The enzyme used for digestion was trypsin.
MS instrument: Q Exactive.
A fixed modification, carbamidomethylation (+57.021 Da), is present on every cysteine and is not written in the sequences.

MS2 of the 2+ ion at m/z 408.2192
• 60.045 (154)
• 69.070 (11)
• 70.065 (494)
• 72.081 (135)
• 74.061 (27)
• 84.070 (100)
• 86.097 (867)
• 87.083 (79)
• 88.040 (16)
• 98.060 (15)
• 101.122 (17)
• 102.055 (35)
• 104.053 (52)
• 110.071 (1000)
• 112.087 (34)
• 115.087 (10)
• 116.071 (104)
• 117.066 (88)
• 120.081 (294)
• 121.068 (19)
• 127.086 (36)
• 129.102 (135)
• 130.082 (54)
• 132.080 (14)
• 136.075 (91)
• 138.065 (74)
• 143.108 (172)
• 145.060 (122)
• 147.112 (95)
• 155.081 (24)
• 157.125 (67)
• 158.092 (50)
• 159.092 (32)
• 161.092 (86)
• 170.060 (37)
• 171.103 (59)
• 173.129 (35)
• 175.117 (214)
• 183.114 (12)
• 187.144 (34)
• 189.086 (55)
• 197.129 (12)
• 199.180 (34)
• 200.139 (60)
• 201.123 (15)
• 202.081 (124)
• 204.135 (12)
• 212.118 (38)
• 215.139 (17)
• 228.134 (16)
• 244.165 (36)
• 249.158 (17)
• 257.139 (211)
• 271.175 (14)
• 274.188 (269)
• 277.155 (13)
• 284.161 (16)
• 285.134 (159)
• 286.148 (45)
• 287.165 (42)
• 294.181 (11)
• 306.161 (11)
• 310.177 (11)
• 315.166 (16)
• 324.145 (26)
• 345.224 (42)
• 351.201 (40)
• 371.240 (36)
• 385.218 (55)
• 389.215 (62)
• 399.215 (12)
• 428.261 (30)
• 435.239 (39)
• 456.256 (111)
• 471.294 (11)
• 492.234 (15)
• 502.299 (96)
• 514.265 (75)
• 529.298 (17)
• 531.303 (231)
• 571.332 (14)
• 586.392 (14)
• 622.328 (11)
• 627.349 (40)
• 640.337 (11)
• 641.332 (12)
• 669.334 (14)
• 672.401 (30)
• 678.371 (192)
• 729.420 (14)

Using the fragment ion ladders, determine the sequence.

The neutral mass calculated from the precursor m/z 408.2192 and charge 2+ is 814.424 Da.

The y series goes from the C-terminus, and its starting value is water plus a proton (19.018):
y1 147.112: +128.094 = K
y2 294.181: +147.069 = F
y3 351.201: +57.020 = G
y4 514.265: +163.064 = Y
y5 627.349: +113.084 = L/I
Gap between the last y ion and the whole peptide (MH+): 188.08 = perhaps S + T (order unknown)

What the steps support is {188.08}LYGFK; they leave the rest open. Mass does not tell L from I, so L stands for either.

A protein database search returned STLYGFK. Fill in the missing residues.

ST weighs 188.080, for the gap of 188.08.
Its calculated mass is 814.423 Da, and the precursor gives 814.424.

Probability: 0.99
Marked peaks:
147.112 → y1 +K
294.181 → y2 +F
351.201 → y3 +G
514.265 → y4 +Y
627.349 → y5 +L
189.086 → b2 +ST
129.102 → y1-H2O
277.155 → y2-NH3
284.161 → b3-H2O
60.045 → a1
161.092 → a2
399.215 → p-H2O++
74.061 → immonium T
86.097 → immonium L/I
120.081 → immonium F
136.075 → immonium Y